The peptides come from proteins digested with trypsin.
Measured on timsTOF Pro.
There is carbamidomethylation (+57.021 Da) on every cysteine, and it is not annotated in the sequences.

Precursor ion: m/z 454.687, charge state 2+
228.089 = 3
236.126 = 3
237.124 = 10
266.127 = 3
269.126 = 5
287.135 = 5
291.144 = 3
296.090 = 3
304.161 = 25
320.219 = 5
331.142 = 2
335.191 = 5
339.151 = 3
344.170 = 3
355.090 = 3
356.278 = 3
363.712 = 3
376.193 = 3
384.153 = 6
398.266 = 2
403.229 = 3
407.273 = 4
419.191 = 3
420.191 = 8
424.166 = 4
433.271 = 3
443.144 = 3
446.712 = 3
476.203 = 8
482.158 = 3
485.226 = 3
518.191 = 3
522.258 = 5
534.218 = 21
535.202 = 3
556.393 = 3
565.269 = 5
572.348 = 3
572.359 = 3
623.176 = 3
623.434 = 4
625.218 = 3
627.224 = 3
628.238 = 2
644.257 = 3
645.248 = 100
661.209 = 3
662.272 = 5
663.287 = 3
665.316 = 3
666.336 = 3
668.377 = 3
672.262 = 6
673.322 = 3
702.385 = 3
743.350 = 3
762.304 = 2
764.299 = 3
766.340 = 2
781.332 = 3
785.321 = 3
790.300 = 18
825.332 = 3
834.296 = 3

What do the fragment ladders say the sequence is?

At charge 2+, a precursor m/z of 454.687 gives a neutral mass of 907.359 Da.

y ladder (C-terminus first), start = water + proton (19.018):
y2 304.161: +285.143 = possibly E + R, or V + W
y3 419.191: +115.030 = D
y4 534.218: +115.027 = D
y5 662.272: +128.054 = Q
y6 825.332: +163.060 = Y
Last y ion to whole peptide (MH+): 83.03 = T(-18.01)

Together the steps give T[Dehydrated]YQDD[gap 285.143], with each open stretch written as its mass.

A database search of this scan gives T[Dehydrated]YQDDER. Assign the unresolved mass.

- ER: calculated 285.144, observed 285.143
Total: 907.367 Da calculated, 907.359 Da from the precursor.

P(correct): 90%
Ion assignments:
304.161: y2+
419.191: y3+
534.218: y4+
662.272: y5+
825.332: y6+
287.135: y2-NH3+
644.257: y5-H2O+
645.248: y5-NH3+